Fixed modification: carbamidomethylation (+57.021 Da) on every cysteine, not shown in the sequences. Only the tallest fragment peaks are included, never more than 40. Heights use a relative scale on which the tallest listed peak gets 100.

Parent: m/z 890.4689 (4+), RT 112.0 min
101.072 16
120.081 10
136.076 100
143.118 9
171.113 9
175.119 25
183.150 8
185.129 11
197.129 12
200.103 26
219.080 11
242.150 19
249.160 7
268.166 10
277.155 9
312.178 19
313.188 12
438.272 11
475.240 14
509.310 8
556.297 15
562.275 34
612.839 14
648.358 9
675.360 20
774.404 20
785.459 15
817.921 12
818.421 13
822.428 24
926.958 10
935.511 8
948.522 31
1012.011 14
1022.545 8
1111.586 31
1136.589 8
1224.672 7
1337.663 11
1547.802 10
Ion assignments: [(175.119, "y1"), (312.178, "y2"), (475.240, "y3"), (562.275, "y4"), (675.360, "y5"), (822.428, "y6"), (935.511, "y7"), (1022.545, "y8"), (1136.589, "y9"), (1337.663, "y11"), (1547.802, "y13"), (774.404, "y13^2"), (817.921, "y14^2"), (926.958, "y16^2"), (1012.011, "y18^2"), (268.166, "b3"), (509.310, "b5"), (785.459, "b7"), (948.522, "b8"), (1111.586, "b9"), (1224.672, "b10"), (143.118, "internal-IG-CO"), (171.113, "internal-IG"), (185.129, "internal-LA"), (197.129, "internal-PV"), (200.103, "internal-AQ"), (219.080, "internal-AM[Oxidation]"), (242.150, "internal-LQ"), (249.160, "internal-YL-CO"), (277.155, "internal-YL"), (313.188, "internal-LAQ"), (438.272, "internal-PVLQ"), (101.072, "immonium Q"), (120.081, "immonium F"), (136.076, "immonium Y"), (818.421, "y14^2 13C")]
Suggested sequence: APVLQYLYYLAQIGIAM[Oxidation]SPLSNNSLFLSYHR
Match probability: 98%
Modified residues: oxidation on M17
Theoretical neutral mass: 3557.8381 Da
Mass error: +2.4 ppm
Matched intensity: 93%
Bonds covered: 20 of 30

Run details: Sample source (organism): Homo sapiens. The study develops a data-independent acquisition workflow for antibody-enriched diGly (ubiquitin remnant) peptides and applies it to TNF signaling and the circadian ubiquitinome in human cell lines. Sample details: strain: U2OS; material: cells; treatment: MG132 (proteasome inhibitor); dose: 10 µM; time: 4 h; medium: DMEM with 10% fetal bovine serum; extract: diGly (K-ε-GG) antibody enrichment; fraction: pool P2. Proteins were proteolysed with trypsin. The fragmentation method was HCD, and the measurements were made on Q Exactive.